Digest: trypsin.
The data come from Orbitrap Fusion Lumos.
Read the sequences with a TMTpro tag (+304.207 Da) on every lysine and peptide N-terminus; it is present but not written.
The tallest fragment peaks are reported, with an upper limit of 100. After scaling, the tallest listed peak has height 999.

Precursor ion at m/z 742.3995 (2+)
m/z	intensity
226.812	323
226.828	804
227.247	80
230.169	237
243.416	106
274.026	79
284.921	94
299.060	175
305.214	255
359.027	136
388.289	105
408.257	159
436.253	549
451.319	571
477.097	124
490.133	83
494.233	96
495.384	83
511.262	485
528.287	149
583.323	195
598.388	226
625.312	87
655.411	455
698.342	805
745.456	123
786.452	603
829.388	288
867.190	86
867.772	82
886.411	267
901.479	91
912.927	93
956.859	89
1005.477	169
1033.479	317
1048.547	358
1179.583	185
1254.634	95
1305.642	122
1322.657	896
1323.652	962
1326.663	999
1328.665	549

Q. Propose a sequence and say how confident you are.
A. MFDMGFK
Match confidence: near certain, 99%
Competing matches: none in contention

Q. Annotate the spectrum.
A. b3 at 698.342, y4 at 786.452, y1 at 451.319, b1 at 436.253, y3 at 655.411, y6 at 1048.547, b6 at 1033.479, b4 at 829.388, b5 at 886.411, tag ion at 305.214, y2 at 598.388, b2 at 583.323, a1 at 408.257, y5 at 901.479